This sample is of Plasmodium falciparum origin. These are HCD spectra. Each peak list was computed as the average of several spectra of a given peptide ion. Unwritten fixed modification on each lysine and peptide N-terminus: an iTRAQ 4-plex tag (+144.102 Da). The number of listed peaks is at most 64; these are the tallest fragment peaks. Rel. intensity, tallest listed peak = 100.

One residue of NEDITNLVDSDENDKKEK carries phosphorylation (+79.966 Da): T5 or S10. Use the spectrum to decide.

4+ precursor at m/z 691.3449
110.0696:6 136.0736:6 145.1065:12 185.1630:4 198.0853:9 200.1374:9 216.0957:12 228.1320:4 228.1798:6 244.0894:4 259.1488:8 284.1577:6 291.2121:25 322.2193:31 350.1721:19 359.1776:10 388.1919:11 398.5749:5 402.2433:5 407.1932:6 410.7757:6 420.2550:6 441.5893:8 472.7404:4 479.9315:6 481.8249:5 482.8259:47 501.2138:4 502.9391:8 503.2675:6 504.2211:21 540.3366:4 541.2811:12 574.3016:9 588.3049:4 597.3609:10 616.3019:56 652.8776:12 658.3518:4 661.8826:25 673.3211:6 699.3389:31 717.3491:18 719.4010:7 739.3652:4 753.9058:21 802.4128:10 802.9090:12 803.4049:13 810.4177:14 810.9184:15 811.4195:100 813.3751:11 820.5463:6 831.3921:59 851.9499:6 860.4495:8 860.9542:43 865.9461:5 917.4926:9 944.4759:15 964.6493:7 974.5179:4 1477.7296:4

S10 is the modified position, so the peptide reads NEDITNLVDS(+79.97)DENDKKEK. A modification at S10 accounts for b5 at 717.3491, b6 at 831.3921 and b7 at 944.4759, whereas one at T5 does not.

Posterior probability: 99%
Peak identities: 145.11 intact tag, 198.09 int(TN-H2O), 200.14 int(NL-CO), 216.10 int(TN), 228.13 int(NL), 244.09 int(EN), 259.15 b1, 291.21 y1, 322.22 y4³⁺, 388.19 b2, 398.57 y6³⁺, 402.24 y2-H2O, 420.26 y2, 441.59 y7³⁺, 479.93 y8³⁺, 482.83 y4²⁺, 540.34 y5²⁺, 588.30 a4, 597.36 y6²⁺, 616.30 b4, 652.88 y7-H2O²⁺, 661.88 y7²⁺, 699.34 b5-H2O, 717.35 b5, 719.40 y8²⁺, 753.91 y9-H3PO4²⁺, 803.40 a6, 811.42 y10-H3PO4²⁺, 813.38 b6-H2O, 831.39 b6, 860.95 y11-H3PO4²⁺, 917.49 y12-H3PO4²⁺, 944.48 b7, 964.65 y4, 974.52 y13-H3PO4²⁺